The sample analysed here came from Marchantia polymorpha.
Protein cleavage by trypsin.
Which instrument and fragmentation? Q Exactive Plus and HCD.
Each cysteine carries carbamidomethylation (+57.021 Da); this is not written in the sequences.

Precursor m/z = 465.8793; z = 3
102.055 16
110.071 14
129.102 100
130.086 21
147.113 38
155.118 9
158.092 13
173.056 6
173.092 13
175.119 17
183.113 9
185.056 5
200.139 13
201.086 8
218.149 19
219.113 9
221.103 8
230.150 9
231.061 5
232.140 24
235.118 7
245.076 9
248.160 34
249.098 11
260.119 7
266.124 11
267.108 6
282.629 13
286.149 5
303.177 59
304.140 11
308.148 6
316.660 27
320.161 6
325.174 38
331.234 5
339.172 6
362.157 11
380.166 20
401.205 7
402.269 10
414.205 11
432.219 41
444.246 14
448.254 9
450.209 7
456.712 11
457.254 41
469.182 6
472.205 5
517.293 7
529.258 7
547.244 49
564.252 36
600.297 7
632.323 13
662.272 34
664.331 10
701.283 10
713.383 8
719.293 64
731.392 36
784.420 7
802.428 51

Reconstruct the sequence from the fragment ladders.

The uncharged mass of the precursor at m/z 465.8793 (3+) is 1394.616 Da.

y ladder from the C-terminus, baseline water + proton = 19.018:
y1 175.119: +156.101 = R
y2 232.140: +57.021 = G
y3 303.177: +71.037 = A
y4 432.219: +129.042 = E
y5 547.244: +115.025 = D
y6 662.272: +115.028 = D
y7 719.293: +57.021 = G
Final y -> MH+: 676.33 = a gap, left open

b series, N-terminal residue first, counted from a proton (1.007):
b ion 450.209: +449.202 = a gap, left open
b ion 564.252: +114.043 = N

From b 564.252, y 719.293 and the neutral mass: 113.09 = L/I

Together the steps give [gap 449.202]NLGDDEAGR, with each open stretch written as its mass. Each L may be isoleucine.

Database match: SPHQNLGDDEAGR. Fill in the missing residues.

449.202: SPHQ, 449.202 by calculation
Total: 1394.617 Da calculated, 1394.616 Da from the precursor.

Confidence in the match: high
Other contenders: SPQHNLGDDEAGR [very low]
Interpreted peaks (best match):
mz,ion
175.119,y1 +R
232.140,y2 +G
303.177,y3 +A
432.219,y4 +E
547.244,y5 +D
662.272,y6 +D
719.293,y7 +G
450.209,b4
564.252,b5 +N
282.629,b5(2+)
339.172,b6(2+) +L
158.092,y1-NH3
286.149,y3-NH3
414.205,y4-H2O
701.283,y7-H2O
304.140,b3-H2O
380.166,int. HQN
102.055,imm E
110.071,imm H
Looks chimeric with: KAVDDALAK, charge 2, m/z 465.77; its peaks: y1 147.113, b2 200.139, y2 218.149, y3 331.234, y4 402.269, b5 529.258, b6 600.297, y6 632.323, b7 713.383, y7 731.392, b8 784.420, y8 802.428